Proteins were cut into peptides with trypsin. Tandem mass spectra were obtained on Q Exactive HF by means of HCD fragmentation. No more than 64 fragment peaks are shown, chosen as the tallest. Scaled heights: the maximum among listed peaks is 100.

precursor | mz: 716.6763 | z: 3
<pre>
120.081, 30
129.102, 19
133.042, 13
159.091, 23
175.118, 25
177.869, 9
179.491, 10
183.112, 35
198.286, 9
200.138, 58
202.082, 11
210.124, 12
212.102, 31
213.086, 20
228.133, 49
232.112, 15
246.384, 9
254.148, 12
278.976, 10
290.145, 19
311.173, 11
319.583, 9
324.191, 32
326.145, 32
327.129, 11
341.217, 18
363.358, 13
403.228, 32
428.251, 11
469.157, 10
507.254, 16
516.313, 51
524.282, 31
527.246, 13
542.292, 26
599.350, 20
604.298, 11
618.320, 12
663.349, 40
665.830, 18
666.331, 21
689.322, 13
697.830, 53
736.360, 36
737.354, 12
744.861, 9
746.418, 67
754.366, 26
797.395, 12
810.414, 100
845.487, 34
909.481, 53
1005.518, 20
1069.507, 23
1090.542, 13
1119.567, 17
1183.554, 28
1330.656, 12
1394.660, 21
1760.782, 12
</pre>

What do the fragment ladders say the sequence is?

At charge 3+, a precursor m/z of 716.6763 gives a neutral mass of 2147.007 Da.

y ions in order from the C-terminus, measured from water plus a proton (19.018):
y1 175.118: +156.100 = R
y2 290.145: +115.027 = D
y3 403.228: +113.083 = L/I
y4 516.313: +113.085 = L/I
y5 663.349: +147.036 = M(+15.99)
y6 810.414: +147.065 = F
y7 909.481: +99.067 = V
y8 1069.507: +160.026 = C(+57.02)
y9 1183.554: +114.047 = N
y11 1394.660: +211.106 = possibly N + P (order not shown)
Mass difference, last y ion to MH+: 753.35 = residues left unassigned

b-ion series, N-terminus onward, starting at 1.007 (a proton):
b2 228.133: +227.126 = possibly A + R, or L/I + N, or Q + V (order not shown)
b3 341.217: +113.084 = L/I
b4 428.251: +87.034 = S
b5 542.292: +114.041 = N
b7 754.366: +212.074 = possibly D + P (order not shown)

From these steps alone: [227.126 Da]LSN[212.074 Da][211.106 Da]NC(+57.02)VFM(+15.99)LLDR. Mass does not tell L from I, so L stands for either.

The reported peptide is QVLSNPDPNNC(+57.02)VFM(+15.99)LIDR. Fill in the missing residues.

Gap 227.126 -> QV (227.127)
Gap 212.074 -> PD (212.080)
Gap 211.106 -> PN (211.096)
Calculated mass 2147.014 Da; observed 2147.007 Da.

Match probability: 0.99
Peak labels: Imm-F (120.081); Imm-C(cam) (133.042); y1+ (175.118); a2+ (200.138); SN internal (202.082); b2-H2O+ (210.124); NP internal (212.102); PD internal (213.086); b2+ (228.133); y2+ (290.145); b3-NH3+ (324.191); PNN internal (326.145); NPD internal (327.129); b3+ (341.217); y3+ (403.228); b4+ (428.251); y4+ (516.313); b5-H2O+ (524.282); b5+ (542.292); y5-CH4SO+ (599.350); y5+ (663.349); y11-CH4SO++ (665.830); y11-CH4SO++ isotope (666.331); y11-NH3++ (689.322); y11++ (697.830); b7-H2O+ (736.360); b7-NH3+ (737.354); y6-CH4SO+ (746.418); b7+ (754.366); y6+ (810.414); y7-CH4SO+ (845.487); y7+ (909.481); y8-CH4SO+ (1005.518); y8+ (1069.507); y9+ (1183.554); y11-CH4SO+ (1330.656); y11+ (1394.660)